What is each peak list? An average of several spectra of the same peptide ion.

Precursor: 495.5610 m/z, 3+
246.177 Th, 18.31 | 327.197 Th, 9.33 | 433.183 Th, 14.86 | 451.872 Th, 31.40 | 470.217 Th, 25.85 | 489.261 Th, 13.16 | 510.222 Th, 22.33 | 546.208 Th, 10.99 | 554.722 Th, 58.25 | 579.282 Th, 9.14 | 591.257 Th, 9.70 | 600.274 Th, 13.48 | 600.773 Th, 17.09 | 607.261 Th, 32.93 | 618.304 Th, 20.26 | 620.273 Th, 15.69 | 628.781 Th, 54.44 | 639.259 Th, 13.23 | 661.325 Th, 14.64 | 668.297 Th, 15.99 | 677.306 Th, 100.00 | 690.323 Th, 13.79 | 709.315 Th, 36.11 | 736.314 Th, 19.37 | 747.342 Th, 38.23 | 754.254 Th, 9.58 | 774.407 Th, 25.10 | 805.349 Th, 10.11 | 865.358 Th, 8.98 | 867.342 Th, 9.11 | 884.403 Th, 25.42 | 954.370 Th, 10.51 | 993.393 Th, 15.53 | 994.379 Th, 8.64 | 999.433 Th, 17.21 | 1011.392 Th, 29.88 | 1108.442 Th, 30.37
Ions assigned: y2 +VK 246.177; y4 +QD 489.261; y5 +E 618.304; y6 +E 747.342; y7 +H 884.403; y8 +D 999.433; y10 2+ +SL 600.274; y11 2+ +G 628.781; y12 2+ +P 677.306; y12 3+ 451.872; b8 867.342; y10-H2O 2+ 591.257; y11-NH3 2+ 620.273; y12-H2O 2+ 668.297; internal PGSLD 470.217; y10 2+ isotope 600.773
Interpretation: MPGSLDHEEQDVK
Estimated confidence: 0.99
Lower-ranked matches: none found
Mods: none
Bonds covered: 9 of 12
Order not fixed by the main ion series: S4-L5, Q10-D11, V12-K13

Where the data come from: The sample under study is from Zea mays. Fragmentation was done with CID.